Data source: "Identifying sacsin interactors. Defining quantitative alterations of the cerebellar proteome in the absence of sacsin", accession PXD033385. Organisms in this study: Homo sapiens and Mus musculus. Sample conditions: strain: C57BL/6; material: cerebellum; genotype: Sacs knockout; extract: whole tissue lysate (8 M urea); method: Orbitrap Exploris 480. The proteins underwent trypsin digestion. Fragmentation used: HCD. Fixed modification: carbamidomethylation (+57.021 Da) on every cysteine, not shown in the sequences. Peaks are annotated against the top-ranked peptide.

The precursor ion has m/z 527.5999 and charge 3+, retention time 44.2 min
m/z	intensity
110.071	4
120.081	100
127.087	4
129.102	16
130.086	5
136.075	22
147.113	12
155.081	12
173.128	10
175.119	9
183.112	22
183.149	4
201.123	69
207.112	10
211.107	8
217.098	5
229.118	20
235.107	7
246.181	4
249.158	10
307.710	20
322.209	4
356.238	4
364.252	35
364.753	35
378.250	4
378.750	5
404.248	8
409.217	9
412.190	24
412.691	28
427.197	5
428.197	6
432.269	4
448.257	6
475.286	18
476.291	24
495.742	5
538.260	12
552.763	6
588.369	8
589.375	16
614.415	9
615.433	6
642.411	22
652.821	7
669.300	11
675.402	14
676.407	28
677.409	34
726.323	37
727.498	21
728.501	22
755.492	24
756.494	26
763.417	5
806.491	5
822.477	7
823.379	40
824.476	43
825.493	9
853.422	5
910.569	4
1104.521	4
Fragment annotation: 110.071 is immonium H, 120.081 is immonium F, 129.102 is y(1)-H2O, 130.086 is y(1)-NH3, 136.075 is immonium Y, 147.113 is y(1), 249.158 is a(2), 448.257 is y(4), 495.742 is y(9)++, 552.763 is y(11)++, 652.821 is y(13)++, 853.422 is y(8), 1104.521 is y(11)
Peptide call: LYSIGGHGNFSPGFK
Posterior probability: 90%
Chemical formula: C74H105N19O20
Error: -0.3 ppm
Intensity explained: 20%
Precursor neutral mass: 1579.778 Da
Order not fixed by the main ion series: L1-Y2, S3-I4, G8-S11, P12-F14